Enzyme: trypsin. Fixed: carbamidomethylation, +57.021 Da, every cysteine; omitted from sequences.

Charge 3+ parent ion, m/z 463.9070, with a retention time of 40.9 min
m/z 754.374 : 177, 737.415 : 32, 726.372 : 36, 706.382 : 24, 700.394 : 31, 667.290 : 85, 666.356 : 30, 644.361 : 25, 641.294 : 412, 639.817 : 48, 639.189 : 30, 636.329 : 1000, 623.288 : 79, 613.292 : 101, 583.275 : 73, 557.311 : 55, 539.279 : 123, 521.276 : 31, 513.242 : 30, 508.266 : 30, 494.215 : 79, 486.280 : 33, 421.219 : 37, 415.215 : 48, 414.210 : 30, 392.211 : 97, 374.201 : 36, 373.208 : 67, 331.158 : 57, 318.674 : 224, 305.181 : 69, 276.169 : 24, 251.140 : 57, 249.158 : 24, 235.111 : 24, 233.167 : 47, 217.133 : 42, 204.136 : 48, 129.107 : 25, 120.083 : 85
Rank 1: KSDYFIPFSTGK (confidence 99%)
Mods: none | Calculated mass: 1388.6976 Da | Precursor error: +1.1 ppm | Matched intensity: 70% | Backbone bonds with an ion: 7 of 11 | Observed mass: 1388.699 Da
Annotation:
* 204.136 = y2
* 305.181 = y3
* 392.211 = y4
* 539.279 = y5
* 636.329 = y6
* 318.674 = y6++
* 331.158 = b3
* 641.294 = b5
* 754.374 = b6
* 374.201 = y4-H2O
* 521.276 = y5-H2O
* 623.288 = b5-H2O
* 613.292 = b11-H2O++
* 120.083 = Imm-F